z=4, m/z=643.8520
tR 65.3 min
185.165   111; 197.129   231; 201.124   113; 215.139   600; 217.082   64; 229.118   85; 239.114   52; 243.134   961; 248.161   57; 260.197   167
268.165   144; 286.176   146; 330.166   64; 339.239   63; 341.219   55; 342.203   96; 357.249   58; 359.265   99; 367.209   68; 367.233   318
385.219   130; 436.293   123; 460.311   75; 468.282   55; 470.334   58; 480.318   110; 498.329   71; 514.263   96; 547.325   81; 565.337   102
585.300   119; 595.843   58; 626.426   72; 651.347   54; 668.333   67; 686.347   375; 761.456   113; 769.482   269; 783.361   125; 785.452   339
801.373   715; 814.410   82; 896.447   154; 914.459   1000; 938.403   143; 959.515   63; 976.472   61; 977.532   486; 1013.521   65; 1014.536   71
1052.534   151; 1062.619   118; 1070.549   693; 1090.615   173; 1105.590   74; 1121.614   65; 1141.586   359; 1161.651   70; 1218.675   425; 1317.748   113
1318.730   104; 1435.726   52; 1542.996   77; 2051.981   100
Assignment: LEVPPLKEPVTDLAGVLDTAEHTK
Match confidence: 99%
Mods: none
Elemental formula: C115H190N28O38
Monoisotopic mass: 2571.3796 Da
Mass error: -0.3 ppm
Backbone bonds with an ion: 13 of 23
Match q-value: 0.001
Ion assignments: 914.459 y8; 243.134 b2; 801.373 y7; 1070.549 y10; 215.139 a2; 686.347 y6; 1141.586 y11; 197.129 VP internal; 896.447 y8-H2O; 1052.534 y10-H2O; 385.219 y3; 783.361 y7-H2O; 436.293 PPLK internal; 585.300 y5; 201.124 VT internal; 1318.730 b12; 565.337 PPLKE internal; 514.263 y4; 342.203 b3; 229.118 EV internal; 367.209 y3-H2O; 668.333 y6-H2O; 1013.521 y9; 330.166 TDL internal; 217.082 TD internal; 339.239 PLK internal; 248.161 y2; 341.219 LAGV internal; 468.282 PLKE internal; 239.114 HT internal

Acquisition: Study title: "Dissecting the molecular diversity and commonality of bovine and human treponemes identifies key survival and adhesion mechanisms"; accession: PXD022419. Sample details: organism: Treponema phagedenis; material: cell pellet. The protein sample was treated with trypsin for digestion. Measured on Q Exactive.